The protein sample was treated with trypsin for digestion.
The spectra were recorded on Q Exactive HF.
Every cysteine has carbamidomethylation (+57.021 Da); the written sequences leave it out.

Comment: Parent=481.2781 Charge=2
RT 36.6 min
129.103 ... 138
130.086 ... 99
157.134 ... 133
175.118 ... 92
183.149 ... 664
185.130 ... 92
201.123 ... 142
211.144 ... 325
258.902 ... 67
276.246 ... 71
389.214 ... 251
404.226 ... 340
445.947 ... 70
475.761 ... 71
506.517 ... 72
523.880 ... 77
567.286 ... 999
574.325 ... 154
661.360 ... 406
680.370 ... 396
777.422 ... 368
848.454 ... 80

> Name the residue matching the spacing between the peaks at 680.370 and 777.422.
The spacing comes out at 97.052. That corresponds to proline (P), residue mass 97.053.

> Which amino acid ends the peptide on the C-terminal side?
Arginine, written R.

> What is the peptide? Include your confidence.
LAPLYASAR
Confidence in the match: secure, 99%

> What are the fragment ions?
567.29 -> y5, 183.15 -> internal-PL-CO, 680.37 -> y6, 777.42 -> y7, 404.23 -> y4, 211.14 -> internal-PL, 389.21 -> y7++, 157.13 -> a2, 185.13 -> b2, 175.12 -> y1, 848.45 -> y8

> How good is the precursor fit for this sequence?
Expected m/z 481.2769; deviation +2.5 ppm.

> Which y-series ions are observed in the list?
y1, y4, y5, y6, y7 and y8.